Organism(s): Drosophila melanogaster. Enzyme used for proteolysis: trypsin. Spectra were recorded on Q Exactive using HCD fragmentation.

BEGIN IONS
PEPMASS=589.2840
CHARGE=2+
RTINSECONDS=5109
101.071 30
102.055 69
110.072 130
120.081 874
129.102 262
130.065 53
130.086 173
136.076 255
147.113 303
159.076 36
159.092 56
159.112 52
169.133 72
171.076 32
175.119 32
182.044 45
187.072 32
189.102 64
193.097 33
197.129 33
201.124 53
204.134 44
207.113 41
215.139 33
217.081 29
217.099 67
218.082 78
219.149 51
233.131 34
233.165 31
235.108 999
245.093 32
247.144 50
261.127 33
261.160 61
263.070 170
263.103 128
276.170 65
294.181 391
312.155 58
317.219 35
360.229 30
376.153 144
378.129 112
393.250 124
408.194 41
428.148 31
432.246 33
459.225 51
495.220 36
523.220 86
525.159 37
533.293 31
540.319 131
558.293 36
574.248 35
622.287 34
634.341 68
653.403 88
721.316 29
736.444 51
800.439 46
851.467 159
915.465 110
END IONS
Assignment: N(deam)FDM(ox)IFVFK
Reliability: 0.99
Elemental formula: C57H80N10O15S
Calculated mass: 1176.5525 Da
Precursor mass error: +0.8 ppm
Bond coverage: 7 of 8
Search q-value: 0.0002
Organism: Drosophila melanogaster
Precursor neutral mass: 1176.553 Da
Order not fixed by the main ion series: N1-F2
What each peak is: 147.113 y(1) | 294.181 y(2) | 393.250 y(3) | 540.319 y(4) | 653.403 y(5) | 800.439 y(6) | 915.465 y(7) | 263.103 b(2) | 378.129 b(3) | 129.102 y(1)-H2O | 130.086 y(1)-NH3 | 276.170 y(2)-H2O | 736.444 y(6)-CH4SO | 851.467 y(7)-CH4SO | 245.093 b(2)-H2O | 574.248 b(5)-CH4SO | 721.316 b(6)-CH4SO | 235.108 a(2) | 219.149 internal-FV-CO | 233.131 internal-M(ox)I-CO | 233.165 internal-IF-CO | 247.144 internal-FV | 261.127 internal-M(ox)I | 261.160 internal-IF | 263.070 internal-DM(ox) | 360.229 internal-IFV | 376.153 internal-DM(ox)I | 408.194 internal-M(ox)IF | 523.220 internal-FDM(ox)I | 120.081 immonium F